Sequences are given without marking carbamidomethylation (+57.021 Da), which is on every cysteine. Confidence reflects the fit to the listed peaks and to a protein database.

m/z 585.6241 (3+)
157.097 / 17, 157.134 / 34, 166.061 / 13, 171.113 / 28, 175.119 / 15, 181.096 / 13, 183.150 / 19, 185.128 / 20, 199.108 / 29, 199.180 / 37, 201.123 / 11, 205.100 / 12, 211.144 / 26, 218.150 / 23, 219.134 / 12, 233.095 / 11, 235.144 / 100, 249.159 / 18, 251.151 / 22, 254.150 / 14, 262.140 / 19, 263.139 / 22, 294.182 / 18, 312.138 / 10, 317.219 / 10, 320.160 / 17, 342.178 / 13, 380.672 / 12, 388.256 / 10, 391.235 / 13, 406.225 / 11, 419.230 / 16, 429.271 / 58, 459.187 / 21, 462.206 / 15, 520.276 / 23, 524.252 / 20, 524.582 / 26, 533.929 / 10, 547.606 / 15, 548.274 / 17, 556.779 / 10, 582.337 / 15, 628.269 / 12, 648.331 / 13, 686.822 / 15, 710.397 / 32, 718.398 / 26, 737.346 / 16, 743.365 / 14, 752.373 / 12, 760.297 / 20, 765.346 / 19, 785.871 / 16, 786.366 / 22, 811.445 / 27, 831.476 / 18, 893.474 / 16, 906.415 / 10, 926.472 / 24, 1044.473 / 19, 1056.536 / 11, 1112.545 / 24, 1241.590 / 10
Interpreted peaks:
y2 +AK 218.150
y3 +V 317.219
y4 +A 388.256
y6 +GH 582.337
y8 +GA 710.397
y9 +T 811.445
y9 2+ 406.225
y10 +D 926.472
y11 +W 1112.545
y11 2+ 556.779
y12 +E 1241.590
y13 2+ +M 686.822
y14 2+ +T 737.346
y15 2+ +P 785.871
y15 3+ 524.252
b2 +IA 185.128
y2-NH3 201.123
a2 157.134
PTMEWD internal 760.297
y15 3+ 13C 524.582
y15 2+ 13C 786.366
ID: IAPTMEWDTGAGHAVAK (prob. 0.99)
PTMs: none | Precursor error: +2.7 ppm | Explained intensity: 32% | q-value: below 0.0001 | Species: Aquifex aeolicus | Precursor neutral mass: 1753.850 Da

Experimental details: The origin of the sample is Aquifex aeolicus. Sample conditions: strain: VF5; material: cells; medium: SME mineral medium with thiosulfate under H2/CO2; time: late exponential phase; extract: total protein extract (5% SDS), S-Trap digestion. The protease used was trypsin. Acquisition: HCD on Q Exactive.